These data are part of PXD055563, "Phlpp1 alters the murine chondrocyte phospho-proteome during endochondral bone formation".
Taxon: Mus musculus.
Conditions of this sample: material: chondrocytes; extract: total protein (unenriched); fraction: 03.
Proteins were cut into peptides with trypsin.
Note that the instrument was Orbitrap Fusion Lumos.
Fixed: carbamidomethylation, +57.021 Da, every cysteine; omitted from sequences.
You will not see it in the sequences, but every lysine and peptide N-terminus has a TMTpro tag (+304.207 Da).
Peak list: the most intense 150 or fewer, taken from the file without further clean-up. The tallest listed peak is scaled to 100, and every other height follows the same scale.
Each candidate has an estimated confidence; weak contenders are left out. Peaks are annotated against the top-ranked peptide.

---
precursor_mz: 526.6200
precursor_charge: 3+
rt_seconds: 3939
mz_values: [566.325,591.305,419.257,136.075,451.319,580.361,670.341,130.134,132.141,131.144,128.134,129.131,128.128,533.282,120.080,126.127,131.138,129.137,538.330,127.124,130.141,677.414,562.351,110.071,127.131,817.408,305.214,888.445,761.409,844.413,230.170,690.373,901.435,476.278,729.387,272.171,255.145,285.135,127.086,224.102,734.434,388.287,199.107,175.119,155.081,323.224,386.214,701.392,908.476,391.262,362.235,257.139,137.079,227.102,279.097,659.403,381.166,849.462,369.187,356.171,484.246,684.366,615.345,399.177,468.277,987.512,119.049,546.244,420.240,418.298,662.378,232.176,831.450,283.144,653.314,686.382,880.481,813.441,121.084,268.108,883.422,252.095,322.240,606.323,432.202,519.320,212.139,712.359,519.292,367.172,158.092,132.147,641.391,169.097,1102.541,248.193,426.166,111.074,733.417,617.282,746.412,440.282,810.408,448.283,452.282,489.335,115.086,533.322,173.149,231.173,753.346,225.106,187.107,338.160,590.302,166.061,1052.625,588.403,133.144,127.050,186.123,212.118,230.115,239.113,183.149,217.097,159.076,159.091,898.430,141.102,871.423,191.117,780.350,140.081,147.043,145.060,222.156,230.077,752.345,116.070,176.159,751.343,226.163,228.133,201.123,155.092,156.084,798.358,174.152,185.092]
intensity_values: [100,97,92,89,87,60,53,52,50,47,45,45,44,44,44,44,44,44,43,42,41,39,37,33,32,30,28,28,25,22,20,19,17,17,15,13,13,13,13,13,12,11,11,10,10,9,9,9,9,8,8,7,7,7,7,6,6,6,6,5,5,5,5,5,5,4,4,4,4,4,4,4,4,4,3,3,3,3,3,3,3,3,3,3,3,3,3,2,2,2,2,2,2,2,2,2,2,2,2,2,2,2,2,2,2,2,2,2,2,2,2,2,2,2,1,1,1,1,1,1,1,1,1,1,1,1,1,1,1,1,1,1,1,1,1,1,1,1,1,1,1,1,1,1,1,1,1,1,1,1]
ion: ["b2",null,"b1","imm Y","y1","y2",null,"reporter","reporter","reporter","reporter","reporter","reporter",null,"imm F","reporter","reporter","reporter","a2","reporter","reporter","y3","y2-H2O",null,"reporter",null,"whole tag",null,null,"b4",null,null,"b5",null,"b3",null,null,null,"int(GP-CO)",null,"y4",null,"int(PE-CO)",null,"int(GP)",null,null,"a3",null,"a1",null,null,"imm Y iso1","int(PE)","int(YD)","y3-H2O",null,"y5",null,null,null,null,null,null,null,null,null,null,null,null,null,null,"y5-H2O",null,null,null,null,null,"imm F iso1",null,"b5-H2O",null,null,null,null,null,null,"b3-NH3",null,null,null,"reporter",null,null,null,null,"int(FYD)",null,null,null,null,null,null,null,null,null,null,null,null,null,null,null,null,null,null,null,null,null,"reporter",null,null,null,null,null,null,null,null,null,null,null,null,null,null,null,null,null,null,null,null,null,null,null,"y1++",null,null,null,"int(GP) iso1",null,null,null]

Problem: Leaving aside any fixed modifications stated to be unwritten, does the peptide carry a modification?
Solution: No modification to report.

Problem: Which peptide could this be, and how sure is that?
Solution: NFYDGPEK
Reliability: 0.99
Probably co-isolated: GNDVAFHFNPR [z=3] - y1 175.119, y2 272.171, y3 386.214, b2 476.278, y4 533.282, b3 591.305, y5 670.341, b4 690.373, b5 761.409, y6 817.408, y7 888.445, b6 908.476, y8 987.512, y9 1102.541